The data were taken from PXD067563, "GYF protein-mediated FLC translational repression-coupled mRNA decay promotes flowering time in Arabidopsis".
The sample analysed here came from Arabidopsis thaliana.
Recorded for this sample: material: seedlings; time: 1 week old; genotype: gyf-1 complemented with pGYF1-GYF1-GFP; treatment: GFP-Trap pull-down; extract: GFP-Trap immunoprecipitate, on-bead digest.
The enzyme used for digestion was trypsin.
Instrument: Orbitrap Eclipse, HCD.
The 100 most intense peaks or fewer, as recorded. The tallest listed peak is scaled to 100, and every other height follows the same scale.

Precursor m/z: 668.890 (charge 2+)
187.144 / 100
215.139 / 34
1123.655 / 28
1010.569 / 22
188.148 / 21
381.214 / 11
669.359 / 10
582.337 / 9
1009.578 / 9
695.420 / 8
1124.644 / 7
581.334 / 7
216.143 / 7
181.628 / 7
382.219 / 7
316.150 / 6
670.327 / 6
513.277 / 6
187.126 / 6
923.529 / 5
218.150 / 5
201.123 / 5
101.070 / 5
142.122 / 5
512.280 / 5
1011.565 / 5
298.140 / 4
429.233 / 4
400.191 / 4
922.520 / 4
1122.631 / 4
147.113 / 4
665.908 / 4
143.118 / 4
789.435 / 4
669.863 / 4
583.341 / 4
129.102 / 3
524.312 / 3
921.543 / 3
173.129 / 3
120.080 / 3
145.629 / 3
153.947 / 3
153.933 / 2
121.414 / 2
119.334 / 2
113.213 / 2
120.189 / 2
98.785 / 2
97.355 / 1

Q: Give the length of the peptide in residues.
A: 12 amino acid residues.

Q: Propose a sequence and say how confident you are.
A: TILSDLITVYAK (firm)

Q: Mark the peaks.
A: 147.11 y1; 218.15 y2; 381.21 y3; 581.33 y5; 922.52 y8; 1122.63 y10; 215.14 b2; 129.10 y1-H2O; 201.12 y2-NH3; 512.28 b5-H2O; 187.14 a2; 298.14 int LSD-H2O; 316.15 int LSD; 429.23 int ILSD; 188.15 a2 M+1; 216.14 b2 M+1